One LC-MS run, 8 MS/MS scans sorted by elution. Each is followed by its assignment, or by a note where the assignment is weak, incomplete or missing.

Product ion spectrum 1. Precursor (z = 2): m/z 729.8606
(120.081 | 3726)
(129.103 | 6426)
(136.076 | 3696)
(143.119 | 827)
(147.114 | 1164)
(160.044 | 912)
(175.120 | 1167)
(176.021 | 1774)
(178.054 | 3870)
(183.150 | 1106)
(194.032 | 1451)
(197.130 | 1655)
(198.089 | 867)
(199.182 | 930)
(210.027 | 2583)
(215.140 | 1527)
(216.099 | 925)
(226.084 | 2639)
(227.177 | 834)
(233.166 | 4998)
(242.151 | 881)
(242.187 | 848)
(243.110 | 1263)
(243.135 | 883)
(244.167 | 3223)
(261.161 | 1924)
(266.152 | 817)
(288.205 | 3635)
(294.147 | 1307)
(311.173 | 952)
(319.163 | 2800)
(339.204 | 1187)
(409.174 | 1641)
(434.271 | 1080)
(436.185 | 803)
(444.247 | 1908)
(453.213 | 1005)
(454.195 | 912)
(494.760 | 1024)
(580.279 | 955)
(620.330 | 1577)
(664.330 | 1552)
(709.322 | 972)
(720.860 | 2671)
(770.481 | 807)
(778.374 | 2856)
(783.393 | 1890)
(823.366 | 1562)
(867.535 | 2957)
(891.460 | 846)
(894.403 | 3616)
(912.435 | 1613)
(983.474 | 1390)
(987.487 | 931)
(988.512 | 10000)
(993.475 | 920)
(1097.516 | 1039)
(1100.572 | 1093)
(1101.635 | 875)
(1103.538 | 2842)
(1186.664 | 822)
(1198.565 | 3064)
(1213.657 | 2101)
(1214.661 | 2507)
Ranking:
#1 FLTNAEYSTIKGD	0.99
Molecular formula: C65H99N15O23 | Calculated mass: 1457.7038 Da | Specificity: one end was not made by the enzyme
What each peak is: 120.081 -> Imm-F | 136.076 -> Imm-Y | 233.166 -> a2 | 261.161 -> b2 | 319.163 -> y3 | 620.330 -> y6 | 720.860 -> p-H2O++ | 783.393 -> y7 | 912.435 -> y8 | 983.474 -> y9 | 1097.516 -> y10 | 1198.565 -> y11

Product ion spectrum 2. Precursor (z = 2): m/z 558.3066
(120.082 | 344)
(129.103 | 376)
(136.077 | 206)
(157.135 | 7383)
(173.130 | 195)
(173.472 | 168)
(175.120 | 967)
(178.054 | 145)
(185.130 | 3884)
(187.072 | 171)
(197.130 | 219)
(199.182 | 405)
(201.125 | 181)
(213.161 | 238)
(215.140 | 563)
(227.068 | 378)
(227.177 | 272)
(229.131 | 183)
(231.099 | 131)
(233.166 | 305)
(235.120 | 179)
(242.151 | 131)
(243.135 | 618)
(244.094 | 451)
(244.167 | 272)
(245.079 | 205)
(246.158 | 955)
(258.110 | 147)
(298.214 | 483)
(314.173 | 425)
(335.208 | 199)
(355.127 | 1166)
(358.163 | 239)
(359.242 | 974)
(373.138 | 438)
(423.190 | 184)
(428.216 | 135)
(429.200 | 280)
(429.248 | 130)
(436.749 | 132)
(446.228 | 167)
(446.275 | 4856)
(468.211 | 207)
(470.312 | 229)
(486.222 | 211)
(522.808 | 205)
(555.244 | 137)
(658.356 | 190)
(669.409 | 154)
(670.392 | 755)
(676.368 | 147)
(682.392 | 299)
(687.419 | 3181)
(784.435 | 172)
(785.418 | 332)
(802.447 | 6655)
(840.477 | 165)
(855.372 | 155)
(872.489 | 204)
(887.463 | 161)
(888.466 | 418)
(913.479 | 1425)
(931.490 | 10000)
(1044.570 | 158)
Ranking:
#1 ALEDQLSLAR	0.99
Molecular formula: C47H82N14O17 | Calculated mass: 1114.5982 Da | Specificity: one end was not made by the enzyme
What each peak is: 157.135 -> a2 | 173.130 -> int LS-CO | 175.120 -> y1 | 185.130 -> b2 | 201.125 -> int LS | 215.140 -> int LE-CO | 227.068 -> int ED-H2O | 229.131 -> y2-NH3 | 242.151 -> int QL | 243.135 -> int LE | 244.094 -> int DQ | 245.079 -> int ED | 246.158 -> y2 | 314.173 -> b3 | 335.208 -> y6-H2O++ | 355.127 -> int EDQ-H2O | 358.163 -> int LED | 359.242 -> y3 | 373.138 -> int EDQ | 429.200 -> b4 | 429.248 -> y4-NH3 | 446.275 -> y4 | 486.222 -> int LEDQ | 669.409 -> y6-H2O | 670.392 -> y6-NH3 | 687.419 -> y6 | 784.435 -> y7-H2O | 785.418 -> y7-NH3 | 802.447 -> y7 | 913.479 -> y8-H2O | 931.490 -> y8 | 1044.570 -> y9

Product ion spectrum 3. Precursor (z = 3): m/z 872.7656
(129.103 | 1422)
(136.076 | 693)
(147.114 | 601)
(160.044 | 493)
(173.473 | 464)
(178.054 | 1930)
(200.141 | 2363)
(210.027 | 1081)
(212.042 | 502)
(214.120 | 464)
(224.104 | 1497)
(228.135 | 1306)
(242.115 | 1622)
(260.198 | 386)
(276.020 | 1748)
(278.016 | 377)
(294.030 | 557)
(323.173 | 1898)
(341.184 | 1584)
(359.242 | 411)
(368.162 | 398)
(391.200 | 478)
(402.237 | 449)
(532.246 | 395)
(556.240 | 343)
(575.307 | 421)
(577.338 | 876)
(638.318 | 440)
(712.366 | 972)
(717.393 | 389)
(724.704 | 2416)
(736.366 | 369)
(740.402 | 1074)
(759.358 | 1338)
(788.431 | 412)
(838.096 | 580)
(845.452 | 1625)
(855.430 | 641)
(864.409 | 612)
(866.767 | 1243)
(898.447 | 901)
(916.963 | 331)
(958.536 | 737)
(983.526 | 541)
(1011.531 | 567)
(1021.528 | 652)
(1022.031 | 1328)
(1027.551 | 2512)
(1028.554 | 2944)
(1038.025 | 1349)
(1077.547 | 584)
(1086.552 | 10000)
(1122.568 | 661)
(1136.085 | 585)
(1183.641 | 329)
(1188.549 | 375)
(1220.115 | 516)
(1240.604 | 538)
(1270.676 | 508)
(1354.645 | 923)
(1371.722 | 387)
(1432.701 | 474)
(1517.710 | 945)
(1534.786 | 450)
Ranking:
#1 EDKSNPLSDEEVADKLGASGVDIAR with an M+1 precursor	0.90
Molecular formula: C108H179N31O44 | Calculated mass: 2614.2722 Da
What each peak is: 359.242 -> y3 | 556.240 -> b5-H2O | 717.393 -> y7 | 788.431 -> y8 | 845.452 -> y9 | 866.767 -> p-NH3+++ | 958.536 -> y10 | 1021.528 -> y20++ | 1022.031 -> y20++ isotope | 1183.641 -> y12-H2O

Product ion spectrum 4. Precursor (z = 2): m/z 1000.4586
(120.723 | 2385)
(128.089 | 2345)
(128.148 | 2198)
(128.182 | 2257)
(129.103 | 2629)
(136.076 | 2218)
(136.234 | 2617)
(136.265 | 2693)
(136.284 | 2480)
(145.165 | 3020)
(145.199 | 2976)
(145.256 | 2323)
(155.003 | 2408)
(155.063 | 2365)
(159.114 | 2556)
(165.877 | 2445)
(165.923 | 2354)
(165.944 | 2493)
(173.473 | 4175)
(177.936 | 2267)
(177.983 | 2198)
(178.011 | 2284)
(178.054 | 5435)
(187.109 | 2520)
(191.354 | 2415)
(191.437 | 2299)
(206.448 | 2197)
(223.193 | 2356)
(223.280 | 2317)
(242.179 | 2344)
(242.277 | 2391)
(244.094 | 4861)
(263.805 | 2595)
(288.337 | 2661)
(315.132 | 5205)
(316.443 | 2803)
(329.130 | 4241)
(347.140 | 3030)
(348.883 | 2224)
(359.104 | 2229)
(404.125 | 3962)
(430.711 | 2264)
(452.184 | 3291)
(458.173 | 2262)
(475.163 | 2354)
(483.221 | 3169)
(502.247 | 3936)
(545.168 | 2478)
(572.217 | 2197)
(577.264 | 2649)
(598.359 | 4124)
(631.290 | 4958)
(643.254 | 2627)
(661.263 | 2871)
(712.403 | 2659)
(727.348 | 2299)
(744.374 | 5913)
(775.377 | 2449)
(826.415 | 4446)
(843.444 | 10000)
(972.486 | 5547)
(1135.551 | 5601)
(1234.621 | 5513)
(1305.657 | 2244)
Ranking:
#1 MNKQELVEYVANEC[Carbamidomethyl]SVS	0.99
Molecular formula: C83H134N22O31S2 | Calculated mass: 1998.9027 Da | Specificity: one end was not made by the enzyme
What each peak is: 136.076 -> Imm-Y | 187.109 -> y2-H2O | 315.132 -> int ANE | 329.130 -> int C[Carbamidomethyl]SV-H2O | 347.140 -> int C[Carbamidomethyl]SV | 404.125 -> int NEC[Carbamidomethyl] | 452.184 -> y4 | 475.163 -> int ANEC[Carbamidomethyl] | 502.247 -> b4 | 631.290 -> b5 | 727.348 -> b6-NH3 | 744.374 -> b6 | 826.415 -> b7-NH3 | 843.444 -> b7 | 972.486 -> b8 | 1135.551 -> b9 | 1234.621 -> b10 | 1305.657 -> b11

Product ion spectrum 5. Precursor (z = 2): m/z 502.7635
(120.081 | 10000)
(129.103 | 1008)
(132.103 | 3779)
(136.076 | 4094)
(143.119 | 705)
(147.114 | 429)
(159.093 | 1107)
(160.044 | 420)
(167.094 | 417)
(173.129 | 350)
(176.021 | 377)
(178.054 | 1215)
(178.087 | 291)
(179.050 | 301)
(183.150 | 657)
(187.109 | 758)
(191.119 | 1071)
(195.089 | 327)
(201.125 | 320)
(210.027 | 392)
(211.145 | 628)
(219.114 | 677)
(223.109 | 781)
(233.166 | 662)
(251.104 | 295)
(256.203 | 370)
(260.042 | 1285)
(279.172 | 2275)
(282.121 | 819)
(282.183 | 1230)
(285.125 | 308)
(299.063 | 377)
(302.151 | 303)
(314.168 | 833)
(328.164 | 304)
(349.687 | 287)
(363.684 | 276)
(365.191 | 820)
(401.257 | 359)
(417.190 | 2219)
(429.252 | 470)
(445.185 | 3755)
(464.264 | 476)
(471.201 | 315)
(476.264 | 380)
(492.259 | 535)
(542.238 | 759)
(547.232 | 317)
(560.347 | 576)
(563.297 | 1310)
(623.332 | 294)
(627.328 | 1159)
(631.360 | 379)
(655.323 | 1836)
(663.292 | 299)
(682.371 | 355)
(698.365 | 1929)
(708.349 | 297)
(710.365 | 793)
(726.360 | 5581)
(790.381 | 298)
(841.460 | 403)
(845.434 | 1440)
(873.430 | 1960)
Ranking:
#1 YSGHPIAFL	0.99
Molecular formula: C49H69N11O12 | Calculated mass: 1003.5127 Da | Specificity: one end was not made by the enzyme
What each peak is: 120.081 -> Imm-F | 132.103 -> y1 | 136.076 -> Imm-Y | 167.094 -> int GH-CO | 183.150 -> int PI-CO | 191.119 -> int AF-CO | 195.089 -> int GH | 211.145 -> int PI | 219.114 -> int AF | 223.109 -> a2 | 251.104 -> b2 | 279.172 -> y2 | 282.121 -> int SGH | 282.183 -> int PIA | 328.164 -> b6++ | 363.684 -> b7++ | 417.190 -> a4 | 429.252 -> int PIAF | 445.185 -> b4 | 542.238 -> b5 | 560.347 -> y5 | 627.328 -> a6 | 655.323 -> b6 | 698.365 -> a7 | 708.349 -> b7-H2O | 726.360 -> b7 | 841.460 -> y8 | 845.434 -> a8 | 873.430 -> b8

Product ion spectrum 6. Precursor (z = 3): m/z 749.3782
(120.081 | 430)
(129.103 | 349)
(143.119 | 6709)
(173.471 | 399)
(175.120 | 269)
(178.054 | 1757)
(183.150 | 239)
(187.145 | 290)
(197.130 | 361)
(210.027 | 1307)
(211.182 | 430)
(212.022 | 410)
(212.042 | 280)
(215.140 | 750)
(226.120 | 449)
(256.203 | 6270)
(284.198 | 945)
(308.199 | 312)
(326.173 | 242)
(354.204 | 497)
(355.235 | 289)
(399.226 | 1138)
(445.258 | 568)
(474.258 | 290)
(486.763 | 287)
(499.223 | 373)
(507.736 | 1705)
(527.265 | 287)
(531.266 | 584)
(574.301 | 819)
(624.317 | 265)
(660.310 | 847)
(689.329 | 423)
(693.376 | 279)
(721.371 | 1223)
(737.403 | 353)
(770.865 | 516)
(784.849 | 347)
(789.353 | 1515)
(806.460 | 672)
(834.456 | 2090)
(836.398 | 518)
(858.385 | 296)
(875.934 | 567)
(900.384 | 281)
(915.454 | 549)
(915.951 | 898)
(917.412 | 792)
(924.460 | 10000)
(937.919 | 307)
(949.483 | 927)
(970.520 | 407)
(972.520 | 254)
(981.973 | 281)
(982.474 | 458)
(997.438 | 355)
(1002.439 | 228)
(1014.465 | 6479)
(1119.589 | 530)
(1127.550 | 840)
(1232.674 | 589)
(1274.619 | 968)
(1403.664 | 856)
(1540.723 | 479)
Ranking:
#1 [Carbamidomethyl]-LLDPPLHEFLPQEENNQR	0.65
What each peak is: 120.081 -> Imm-F | 143.119 -> a1 | 175.120 -> y1 | 226.120 -> int PQ | 256.203 -> a2 | 284.198 -> b2 | 308.199 -> int PPL | 326.173 -> int LDP | 399.226 -> b3 | 445.258 -> int PPLH | 486.763 -> b8++ | 499.223 -> y8-NH3++ | 507.736 -> y8++ | 527.265 -> int LHEF | 531.266 -> y4 | 574.301 -> int PPLHE | 624.317 -> int PLHEF | 660.310 -> y5 | 721.371 -> int PPLHEF | 737.403 -> int PLHEFL | 770.865 -> y12++ | 789.353 -> y6 | 875.934 -> y14++ | 900.384 -> y7-NH3 | 915.454 -> b15++ | 915.951 -> y15-NH3++ | 917.412 -> y7 | 924.460 -> y15++ | 972.520 -> b8 | 981.973 -> y16++ | 982.474 -> y16++ isotope | 997.438 -> y8-NH3 | 1014.465 -> y8 | 1119.589 -> b9 | 1127.550 -> y9 | 1232.674 -> b10 | 1274.619 -> y10 | 1403.664 -> y11 | 1540.723 -> y12

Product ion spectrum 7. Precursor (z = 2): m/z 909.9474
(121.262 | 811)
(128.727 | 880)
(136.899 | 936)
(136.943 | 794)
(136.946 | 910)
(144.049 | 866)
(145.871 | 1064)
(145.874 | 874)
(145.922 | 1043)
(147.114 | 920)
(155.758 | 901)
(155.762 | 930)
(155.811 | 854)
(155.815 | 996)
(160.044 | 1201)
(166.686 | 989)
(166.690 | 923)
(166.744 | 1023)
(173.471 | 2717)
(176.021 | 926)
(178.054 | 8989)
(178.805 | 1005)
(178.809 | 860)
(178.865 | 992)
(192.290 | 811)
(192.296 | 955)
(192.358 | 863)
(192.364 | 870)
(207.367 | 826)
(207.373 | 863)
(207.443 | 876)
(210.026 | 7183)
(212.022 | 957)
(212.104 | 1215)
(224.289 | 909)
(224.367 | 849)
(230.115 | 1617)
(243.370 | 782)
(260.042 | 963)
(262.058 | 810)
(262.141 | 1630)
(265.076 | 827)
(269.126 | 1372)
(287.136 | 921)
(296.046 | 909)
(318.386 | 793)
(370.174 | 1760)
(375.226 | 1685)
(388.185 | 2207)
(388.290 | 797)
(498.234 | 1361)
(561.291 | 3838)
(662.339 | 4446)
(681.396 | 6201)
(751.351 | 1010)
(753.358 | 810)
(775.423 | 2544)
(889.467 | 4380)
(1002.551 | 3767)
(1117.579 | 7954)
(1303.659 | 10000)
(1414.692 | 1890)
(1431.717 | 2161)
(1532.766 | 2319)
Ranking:
#1 ASQTQWDLNLTGELDK	0.99
Molecular formula: C78H123N21O29 | Calculated mass: 1817.8796 Da | Specificity: one end was not made by the enzyme
What each peak is: 147.114 -> y1 | 212.104 -> int QT-H2O | 230.115 -> int QT | 262.141 -> y2 | 269.126 -> b3-H2O | 287.136 -> b3 | 370.174 -> b4-H2O | 375.226 -> y3 | 388.185 -> b4 | 498.234 -> b5-H2O | 561.291 -> y5 | 662.339 -> y6 | 775.423 -> y7 | 889.467 -> y8 | 1002.551 -> y9 | 1117.579 -> y10 | 1303.659 -> y11 | 1414.692 -> y12-NH3 | 1431.717 -> y12 | 1532.766 -> y13

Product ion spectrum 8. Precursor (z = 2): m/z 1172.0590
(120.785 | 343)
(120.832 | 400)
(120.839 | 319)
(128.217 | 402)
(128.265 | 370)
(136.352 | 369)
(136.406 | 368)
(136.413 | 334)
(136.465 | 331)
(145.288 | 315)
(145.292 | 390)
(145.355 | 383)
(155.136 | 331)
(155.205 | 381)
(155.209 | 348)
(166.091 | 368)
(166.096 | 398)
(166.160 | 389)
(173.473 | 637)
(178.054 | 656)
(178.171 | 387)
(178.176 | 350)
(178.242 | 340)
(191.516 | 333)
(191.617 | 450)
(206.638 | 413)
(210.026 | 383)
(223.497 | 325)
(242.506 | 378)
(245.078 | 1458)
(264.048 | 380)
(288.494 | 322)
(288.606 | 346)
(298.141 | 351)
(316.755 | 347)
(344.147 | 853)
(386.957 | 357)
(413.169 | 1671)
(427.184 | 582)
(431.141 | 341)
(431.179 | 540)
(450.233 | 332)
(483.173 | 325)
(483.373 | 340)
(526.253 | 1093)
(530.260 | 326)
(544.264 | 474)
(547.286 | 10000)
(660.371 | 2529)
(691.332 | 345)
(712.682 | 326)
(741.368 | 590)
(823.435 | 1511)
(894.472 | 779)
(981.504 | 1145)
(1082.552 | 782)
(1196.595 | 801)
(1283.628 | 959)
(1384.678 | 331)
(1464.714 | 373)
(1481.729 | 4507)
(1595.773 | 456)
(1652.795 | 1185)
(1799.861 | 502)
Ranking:
#1 DEVSLFGNPTSNTSAYLPSSTR	0.99
Molecular formula: C100H155N27O38 | Calculated mass: 2342.1026 Da | Specificity: one end was not made by the enzyme
What each peak is: 245.078 -> b2 | 344.147 -> b3 | 413.169 -> b4-H2O | 431.179 -> b4 | 450.233 -> y4 | 526.253 -> b5-H2O | 530.260 -> y5-NH3 | 544.264 -> b5 | 547.286 -> y5 | 660.371 -> y6 | 691.332 -> b6 | 741.368 -> y14++ | 823.435 -> y7 | 894.472 -> y8 | 981.504 -> y9 | 1082.552 -> y10 | 1196.595 -> y11 | 1283.628 -> y12 | 1384.678 -> y13 | 1464.714 -> y14-NH3 | 1481.729 -> y14 | 1595.773 -> y15 | 1652.795 -> y16 | 1799.861 -> y17

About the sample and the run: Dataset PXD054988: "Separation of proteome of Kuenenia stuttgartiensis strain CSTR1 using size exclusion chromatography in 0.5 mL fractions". The sample is from Candidatus Kuenenia stuttgartensis. Cell extract of the anammox bacterium Kuenenia stuttgartiensis strain CSTR1 was separated by size exclusion chromatography into 0.5 mL fractions. Each fraction and the crude extract were analysed by shotgun proteomics to map protein elution profiles. French press lysis, SEC (Superdex 200, 100 mM ammonium bicarbonate), GAPDH internal standard, DTT/IAA, trypsin digestion, C18 desalting, nano-LC-MS/MS on Orbitrap Fusion, 60 min gradient. The digesting enzyme was trypsin. Instrument: Orbitrap Fusion, HCD.